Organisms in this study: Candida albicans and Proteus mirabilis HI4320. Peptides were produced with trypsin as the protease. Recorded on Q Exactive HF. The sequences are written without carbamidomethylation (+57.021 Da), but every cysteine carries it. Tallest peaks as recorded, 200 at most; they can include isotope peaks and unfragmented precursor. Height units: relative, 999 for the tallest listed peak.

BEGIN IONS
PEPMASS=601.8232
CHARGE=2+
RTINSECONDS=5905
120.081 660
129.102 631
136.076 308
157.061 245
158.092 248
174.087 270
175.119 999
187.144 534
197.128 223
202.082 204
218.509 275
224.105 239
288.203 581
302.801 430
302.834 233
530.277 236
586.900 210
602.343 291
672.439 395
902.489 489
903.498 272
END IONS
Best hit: NSVDDAISLIR - very high, 99%
Calculated mass: 1201.6303 Da
Explained intensity: 43%
Cleavages seen: 5 of 10
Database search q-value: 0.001
From protein: Metal/formaldehyde-sensitive transcriptional repressor (PMI0451, B4EV32)
Residues: 77-87
Species: Proteus mirabilis
Stretches of unproven order: N1-S2, A6-L9
Assignments: 175.119 = y1 | 288.203 = y2 | 902.489 = y8 | 672.439 = y6 | 903.498 = y8+i | 174.087 = a2 | 158.092 = y1-NH3 | 202.082 = b2